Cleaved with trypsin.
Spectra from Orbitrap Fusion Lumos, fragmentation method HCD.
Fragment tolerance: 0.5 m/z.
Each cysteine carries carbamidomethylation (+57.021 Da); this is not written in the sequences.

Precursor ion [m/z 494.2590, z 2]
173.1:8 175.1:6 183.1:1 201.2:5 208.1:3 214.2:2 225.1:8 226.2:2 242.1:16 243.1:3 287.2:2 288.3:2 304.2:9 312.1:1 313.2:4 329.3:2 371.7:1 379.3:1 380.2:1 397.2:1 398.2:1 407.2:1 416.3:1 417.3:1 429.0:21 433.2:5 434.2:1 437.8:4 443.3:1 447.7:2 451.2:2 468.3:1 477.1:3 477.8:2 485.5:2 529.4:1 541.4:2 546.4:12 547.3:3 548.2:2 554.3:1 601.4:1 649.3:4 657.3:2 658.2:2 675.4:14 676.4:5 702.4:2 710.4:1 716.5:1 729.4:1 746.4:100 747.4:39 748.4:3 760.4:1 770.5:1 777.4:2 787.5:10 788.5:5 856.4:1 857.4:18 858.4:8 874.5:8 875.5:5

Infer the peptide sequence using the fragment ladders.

The precursor sits at m/z 494.2590 with charge 2+, so the neutral mass is 986.503 Da.

Start at 19.018 (water plus a proton) and follow the y series from the C-terminus:
y1 175.1: +156.1 = R
y2 304.2: +129.1 = E
y3 433.2: +129.0 = E
y4 546.4: +113.2 = L/I
y5 675.4: +129.0 = E
y6 746.4: +71.0 = A
y7 874.5: +128.1 = K/Q
Subtracting the last y ion from MH+: 113.0 = L/I

b ladder as read from the N-terminus, with a proton (1.007) as the base:
b2 242.1: +241.1 = possibly K/Q + L/I (order not shown)
b3 313.2: +71.1 = A

LQAELEER matches; calculated mass 986.503 Da. The steps do not tell L from I or K from Q, so the letters chosen there are not shown by the ladders.

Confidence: 0.99
Fragment assignments: 175.1 y1, 225.1 b2-NH3, 242.1 b2, 304.2 y2, 313.2 b3, 429.0 y7-H2O²⁺, 433.2 y3, 434.2 y3 13C, 437.8 y7²⁺, 546.4 y4, 547.3 y4 13C, 657.3 y5-H2O, 675.4 y5, 676.4 y5 13C, 746.4 y6, 747.4 y6 13C, 857.4 y7-NH3, 858.4 y7-NH3 13C, 874.5 y7, 875.5 y7 13C